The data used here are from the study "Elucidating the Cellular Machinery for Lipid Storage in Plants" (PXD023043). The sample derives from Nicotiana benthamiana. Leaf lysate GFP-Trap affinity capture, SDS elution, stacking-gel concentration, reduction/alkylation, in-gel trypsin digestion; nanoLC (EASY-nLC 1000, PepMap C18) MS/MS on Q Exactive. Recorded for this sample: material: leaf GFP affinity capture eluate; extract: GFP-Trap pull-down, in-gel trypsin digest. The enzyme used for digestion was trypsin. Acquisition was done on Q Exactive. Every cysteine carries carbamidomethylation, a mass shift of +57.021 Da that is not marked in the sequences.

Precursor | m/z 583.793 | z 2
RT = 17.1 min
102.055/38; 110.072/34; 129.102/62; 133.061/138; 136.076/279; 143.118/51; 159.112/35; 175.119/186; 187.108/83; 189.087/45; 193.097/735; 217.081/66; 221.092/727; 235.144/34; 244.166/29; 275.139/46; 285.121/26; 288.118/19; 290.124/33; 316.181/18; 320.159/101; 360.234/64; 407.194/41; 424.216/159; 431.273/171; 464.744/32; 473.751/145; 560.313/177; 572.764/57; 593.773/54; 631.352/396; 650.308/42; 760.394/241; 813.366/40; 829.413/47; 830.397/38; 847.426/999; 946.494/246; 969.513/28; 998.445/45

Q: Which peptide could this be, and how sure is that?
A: GYVSEAEAGKR [confident]

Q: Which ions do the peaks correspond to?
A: 102.055 -> immonium E, 136.076 -> immonium Y, 159.112 -> internal VS-CO, 175.119 -> y1+, 187.108 -> internal VS, 189.087 -> internal SE-CO, 193.097 -> a2+, 217.081 -> internal SE, 221.092 -> b2+, 288.118 -> internal SEA, 316.181 -> y6++, 320.159 -> b3+, 360.234 -> y3+, 407.194 -> b4+, 424.216 -> y8++, 431.273 -> y4+, 464.744 -> y9-H2O++, 473.751 -> y9++, 560.313 -> y5+, 631.352 -> y6+, 760.394 -> y7+, 829.413 -> y8-H2O+, 830.397 -> y8-NH3+, 847.426 -> y8+, 946.494 -> y9+

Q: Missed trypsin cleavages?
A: 1 (after K10).

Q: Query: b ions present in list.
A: b2, b3 and b4.

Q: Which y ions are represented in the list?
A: y1, y3, y4, y5, y6, y7, y8 and y9.

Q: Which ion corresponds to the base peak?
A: At m/z 847.426: y8+, corresponding to the last 8 residues (SEAEAGKR), charge 1+.